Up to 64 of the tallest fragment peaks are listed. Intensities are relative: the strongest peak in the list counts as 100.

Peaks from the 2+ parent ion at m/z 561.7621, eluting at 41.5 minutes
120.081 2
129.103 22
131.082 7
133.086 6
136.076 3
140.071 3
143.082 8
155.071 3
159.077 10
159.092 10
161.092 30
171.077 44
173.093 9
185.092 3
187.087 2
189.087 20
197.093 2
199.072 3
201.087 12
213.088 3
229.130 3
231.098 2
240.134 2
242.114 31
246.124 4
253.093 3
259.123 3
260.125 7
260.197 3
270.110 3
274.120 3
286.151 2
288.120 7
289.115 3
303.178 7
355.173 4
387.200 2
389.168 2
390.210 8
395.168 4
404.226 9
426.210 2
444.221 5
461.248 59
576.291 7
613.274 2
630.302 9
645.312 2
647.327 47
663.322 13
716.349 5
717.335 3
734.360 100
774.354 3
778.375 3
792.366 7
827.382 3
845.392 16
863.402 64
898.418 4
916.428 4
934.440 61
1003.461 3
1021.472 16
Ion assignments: {"y3 +GRA": 303.178, "y4 +T": 404.226, "y5 +G": 461.248, "y6 +W": 647.327, "y7 +S": 734.360, "y8 +E": 863.402, "y9 +A": 934.440, "y10 +S": 1021.472, "b2 +TS": 189.087, "b3 +A": 260.125, "b4 +E": 389.168, "y2-NH3": 229.130, "y3-NH3": 286.151, "y4-NH3": 387.200, "y5-NH3": 444.221, "y6-NH3": 630.302, "y7-H2O": 716.349, "y7-NH3": 717.335, "y8-H2O": 845.392, "y9-H2O": 916.428, "y10-H2O": 1003.461, "b2-H2O": 171.077, "b3-H2O": 242.114, "a2": 161.092, "internal SA-CO": 131.082, "internal SA": 159.077, "internal AE-CO": 173.093, "internal AE": 201.087, "internal SW-CO": 246.124, "internal SAE-H2O": 270.110, "internal SW": 274.120, "internal SAE": 288.120, "W immonium": 159.092}
Best candidate: TSAESWGTGRA, probability 99%
Modifications: none | Molecular formula: C46H71N15O18 | Theoretical neutral mass: 1121.5102 Da | Error: -0.4 ppm | Share of listed intensity explained: 82% | Protein's organism: Homo sapiens | Neutral mass: 1121.510 Da

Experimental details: The sample originates from Homo sapiens. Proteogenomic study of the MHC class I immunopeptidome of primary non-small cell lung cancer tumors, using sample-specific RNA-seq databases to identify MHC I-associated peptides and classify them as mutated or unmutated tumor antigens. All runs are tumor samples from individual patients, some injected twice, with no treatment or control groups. The sample: material: lung tumor tissue; clinical group: non-small cell lung carcinoma; extract: MHC class I immunoprecipitation (W6/32), eluted peptides. No protease was used to prepare these peptides. For these measurements the instrument was orbitrap.